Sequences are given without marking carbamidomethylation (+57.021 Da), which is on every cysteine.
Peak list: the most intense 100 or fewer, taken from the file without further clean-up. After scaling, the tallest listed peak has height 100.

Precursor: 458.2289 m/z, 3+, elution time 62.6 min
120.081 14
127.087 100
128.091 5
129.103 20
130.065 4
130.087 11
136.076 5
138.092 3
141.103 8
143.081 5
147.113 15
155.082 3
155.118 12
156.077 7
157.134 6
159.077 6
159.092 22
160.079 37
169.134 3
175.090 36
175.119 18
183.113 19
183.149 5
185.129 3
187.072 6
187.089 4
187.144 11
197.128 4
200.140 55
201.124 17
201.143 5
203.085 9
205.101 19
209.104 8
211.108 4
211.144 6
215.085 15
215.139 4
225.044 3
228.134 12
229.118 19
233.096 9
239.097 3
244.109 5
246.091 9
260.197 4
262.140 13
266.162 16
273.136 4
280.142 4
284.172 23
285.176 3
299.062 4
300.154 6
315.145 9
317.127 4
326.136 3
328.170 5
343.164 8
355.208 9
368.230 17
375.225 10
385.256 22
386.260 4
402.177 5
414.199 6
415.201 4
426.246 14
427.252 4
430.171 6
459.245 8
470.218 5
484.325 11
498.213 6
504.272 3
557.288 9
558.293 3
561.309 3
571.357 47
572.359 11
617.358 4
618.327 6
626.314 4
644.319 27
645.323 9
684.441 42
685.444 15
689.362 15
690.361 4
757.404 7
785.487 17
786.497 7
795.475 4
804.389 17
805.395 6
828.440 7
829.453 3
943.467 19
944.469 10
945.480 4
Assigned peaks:
y1 +K: 147.113
y2 +H: 284.172
y3 +A: 355.208
y4 +A: 426.246
y5 +M: 557.288
y6 +S: 644.319
y7 +L: 757.404
y8 +A: 828.440
y9 +D: 943.467
b2 +AM: 203.085
b3 +N: 317.127
y1-H2O: 129.103
y1-NH3: 130.087
y2-H2O: 266.162
y6-H2O: 626.314
a2: 175.090
y2 iso1: 285.176
y4 iso1: 427.252
y5 iso1: 558.293
y6 iso1: 645.323
y9 iso1: 944.469
y9 iso2: 945.480
Matches:
  AMNIDALSMAAHK: very high, 99%
Mods: none
Elemental formula: C57H97N17O18S2
Precursor error: +0.7 ppm
Bond coverage: 11 of 12

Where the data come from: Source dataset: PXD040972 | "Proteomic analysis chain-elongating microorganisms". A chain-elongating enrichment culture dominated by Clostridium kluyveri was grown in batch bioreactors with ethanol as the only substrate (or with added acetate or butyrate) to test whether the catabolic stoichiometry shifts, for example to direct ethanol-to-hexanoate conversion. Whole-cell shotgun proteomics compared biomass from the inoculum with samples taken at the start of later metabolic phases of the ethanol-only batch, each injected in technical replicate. Experimental condition: organism: Clostridium kluyveri-dominated enrichment culture; material: cell pellet; medium: mineral medium. Enzymatic digestion was performed using trypsin. These are HCD spectra acquired on Q Exactive.